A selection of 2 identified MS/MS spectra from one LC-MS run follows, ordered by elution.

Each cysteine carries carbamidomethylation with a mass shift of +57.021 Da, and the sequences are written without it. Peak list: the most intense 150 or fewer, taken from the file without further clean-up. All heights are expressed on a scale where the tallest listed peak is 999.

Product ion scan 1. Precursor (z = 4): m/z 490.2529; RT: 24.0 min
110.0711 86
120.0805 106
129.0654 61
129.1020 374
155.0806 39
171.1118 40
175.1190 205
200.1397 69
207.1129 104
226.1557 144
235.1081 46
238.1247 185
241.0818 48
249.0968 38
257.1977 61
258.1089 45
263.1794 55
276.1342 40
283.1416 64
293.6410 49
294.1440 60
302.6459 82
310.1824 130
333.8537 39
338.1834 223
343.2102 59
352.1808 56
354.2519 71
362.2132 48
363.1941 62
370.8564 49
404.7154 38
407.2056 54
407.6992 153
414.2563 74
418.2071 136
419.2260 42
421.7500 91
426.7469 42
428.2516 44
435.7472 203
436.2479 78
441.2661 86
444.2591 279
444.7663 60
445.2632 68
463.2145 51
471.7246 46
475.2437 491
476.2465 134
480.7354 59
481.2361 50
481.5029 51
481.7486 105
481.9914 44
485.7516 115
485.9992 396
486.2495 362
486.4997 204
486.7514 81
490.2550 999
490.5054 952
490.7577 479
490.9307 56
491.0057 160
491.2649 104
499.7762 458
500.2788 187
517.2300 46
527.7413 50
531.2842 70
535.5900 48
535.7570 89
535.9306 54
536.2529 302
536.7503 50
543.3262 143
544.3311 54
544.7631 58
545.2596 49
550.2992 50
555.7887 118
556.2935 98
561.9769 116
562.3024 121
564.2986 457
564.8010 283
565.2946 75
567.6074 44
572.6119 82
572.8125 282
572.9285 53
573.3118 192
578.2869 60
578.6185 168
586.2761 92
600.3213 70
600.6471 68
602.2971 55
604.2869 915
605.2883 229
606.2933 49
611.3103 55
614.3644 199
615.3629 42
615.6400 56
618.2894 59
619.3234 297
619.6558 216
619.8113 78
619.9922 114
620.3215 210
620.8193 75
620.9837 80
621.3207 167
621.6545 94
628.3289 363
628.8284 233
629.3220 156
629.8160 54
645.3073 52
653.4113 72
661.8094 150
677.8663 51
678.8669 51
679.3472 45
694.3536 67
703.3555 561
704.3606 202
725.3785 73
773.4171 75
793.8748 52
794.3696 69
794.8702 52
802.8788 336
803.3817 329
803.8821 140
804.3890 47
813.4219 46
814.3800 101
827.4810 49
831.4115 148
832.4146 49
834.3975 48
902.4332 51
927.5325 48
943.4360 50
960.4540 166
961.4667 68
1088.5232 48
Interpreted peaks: 110.07 H immonium, 120.08 F immonium, 155.08 int(PG), 175.12 y1+, 207.11 int(SF-CO), 226.16 b2+, 235.11 int(SF), 238.12 y3++, 257.20 int(KK), 258.11 int(QE), 276.13 int(FQ), 283.14 int(PGQ), 293.64 y4-H2O++, 302.65 y4++, 310.18 b6-NH3++, 338.18 y2+, 352.18 y5++, 354.25 b3+, 362.21 b7++, 407.21 y6-H2O++, 407.70 y6-NH3++, 419.23 b11+++, 426.75 b8-H2O++, 435.75 b8++, 436.25 b8++ M+1, 471.72 y7-H2O++, 475.24 y3+, 476.25 y3+ M+1, 480.74 y7++, 481.24 y7++ M+1, 485.75 p-H2O++++, 486.00 p-NH3++++, 486.25 p-NH3++++ M+1, 486.50 p-NH3++++ M+2, 486.75 p-NH3++++ M+3, 490.26 p++++, 490.51 p++++ M+1, 490.76 p++++ M+2, 491.01 p++++ M+3, 499.78 b9++, 500.28 b9++ M+1, 535.59 y13+++, 535.76 y8-H2O++, 536.25 y8-NH3++, 536.75 y8-NH3++ M+1, 544.76 y8++, 545.26 y8++ M+1, 555.79 b10-NH3++, 556.29 b10-NH3++ M+1, 564.30 b10++, 564.80 b10++ M+1, 578.29 y14+++, 586.28 y4-H2O+, 604.29 y4+, 605.29 y4+ M+1, 606.29 y4+ M+2, 618.29 y9++, 619.32 b11-H2O++, 619.81 b11-NH3++, 620.98 y15+++, 621.32 y15+++ M+1, 621.65 y15+++ M+2, 628.33 b11++, 628.83 b11++ M+1, 661.81 y10++, 677.87 b12++, 703.36 y5+, 704.36 y5+ M+1, 793.87 y13-H2O++, 794.37 y13-NH3++, 794.87 y13-NH3++ M+1, 802.88 y13++, 803.38 y13++ M+1, 803.88 y13++ M+2, 804.39 y13++ M+3, 814.38 y6-NH3+, 831.41 y6+, 832.41 y6+ M+1, 943.44 y7-NH3+, 960.45 y7+, 1088.52 y8+
Sequences that fit:
- PKKPGQSFQEQVEHYR, probability 0.99
PTMs: none
Explained intensity: 71%
Bond coverage: 13 of 15
From protein: U2 snRNP-associated SURP motif-containing protein (U2SURP, O15042)
Protein positions: 864-879
Taxon: Homo sapiens

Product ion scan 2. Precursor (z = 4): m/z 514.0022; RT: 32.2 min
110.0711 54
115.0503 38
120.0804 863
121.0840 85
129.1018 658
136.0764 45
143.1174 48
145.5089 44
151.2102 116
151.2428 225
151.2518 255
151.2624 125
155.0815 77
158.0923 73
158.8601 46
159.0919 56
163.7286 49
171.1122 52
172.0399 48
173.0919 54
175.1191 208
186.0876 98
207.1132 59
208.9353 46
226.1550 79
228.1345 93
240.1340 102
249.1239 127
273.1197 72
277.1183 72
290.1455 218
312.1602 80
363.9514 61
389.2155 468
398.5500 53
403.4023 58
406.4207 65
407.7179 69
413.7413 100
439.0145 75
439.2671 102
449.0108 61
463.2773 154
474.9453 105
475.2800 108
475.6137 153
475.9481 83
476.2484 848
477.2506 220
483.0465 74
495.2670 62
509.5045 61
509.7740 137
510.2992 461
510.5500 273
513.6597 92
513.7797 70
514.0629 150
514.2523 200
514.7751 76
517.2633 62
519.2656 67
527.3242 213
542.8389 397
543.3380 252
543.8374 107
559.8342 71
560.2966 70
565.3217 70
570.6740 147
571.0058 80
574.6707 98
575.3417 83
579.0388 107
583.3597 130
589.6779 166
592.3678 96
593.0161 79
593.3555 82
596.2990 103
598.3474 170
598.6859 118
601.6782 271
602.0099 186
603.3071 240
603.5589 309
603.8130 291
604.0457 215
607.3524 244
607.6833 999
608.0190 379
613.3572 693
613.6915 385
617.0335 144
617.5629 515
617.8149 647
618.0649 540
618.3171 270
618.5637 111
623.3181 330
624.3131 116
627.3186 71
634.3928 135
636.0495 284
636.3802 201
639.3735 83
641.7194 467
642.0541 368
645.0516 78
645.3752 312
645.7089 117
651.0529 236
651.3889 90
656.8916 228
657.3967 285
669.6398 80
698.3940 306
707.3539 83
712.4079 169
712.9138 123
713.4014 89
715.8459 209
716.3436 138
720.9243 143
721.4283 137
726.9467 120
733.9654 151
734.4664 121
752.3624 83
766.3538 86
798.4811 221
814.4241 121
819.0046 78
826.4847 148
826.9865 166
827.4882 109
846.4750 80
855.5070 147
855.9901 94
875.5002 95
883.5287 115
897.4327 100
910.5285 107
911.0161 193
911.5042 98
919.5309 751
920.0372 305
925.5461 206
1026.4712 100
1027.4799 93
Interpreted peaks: 120.08 F immonium, 121.08 F immonium M+1, 158.09 y1-NH3+, 175.12 y1+, 249.12 a2+, 273.12 y2-NH3+, 277.12 b2+, 290.15 y2+, 312.16 y5++, 389.22 y3+, 476.25 y4+, 477.25 y4+ M+1, 509.50 p-H2O++++, 623.32 y5+, 715.85 b13++, 716.34 b13++ M+1, 752.36 y6+
Sequences that fit:
- FEKPLEEKGEGGEFSVDR, probability 0.90
PTMs: none
Explained intensity: 16%
Bond coverage: 7 of 17
From protein: SERPINE1 mRNA-binding protein 1 (SERBP1, Q8NC51)
Protein positions: 138-155
Taxon: Homo sapiens

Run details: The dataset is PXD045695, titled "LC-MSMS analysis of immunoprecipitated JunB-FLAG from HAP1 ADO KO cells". The sample originates from Homo sapiens. Flag-Trap immunoprecipitation of JUNB-FLAG, on-bead reduction (DTT), alkylation (chloroacetamide), overnight Arg-C digestion, C18 desalting; nanoLC (Ultimate 3000, EASY-spray) coupled to Orbitrap Eclipse, label-free DDA. Sample conditions: strain: HAP1; material: cells; genotype: ADO knockout, transfected with JUNB-FLAG plasmid; health: chronic myelogenous leukemia derived cell line; treatment: non-targeting control siRNA; dose: 25 nM siRNA; medium: IMDM; extract: JUNB-FLAG immunoprecipitation (Flag-Trap), Arg-C digest. Acquisition: HCD on Orbitrap Eclipse.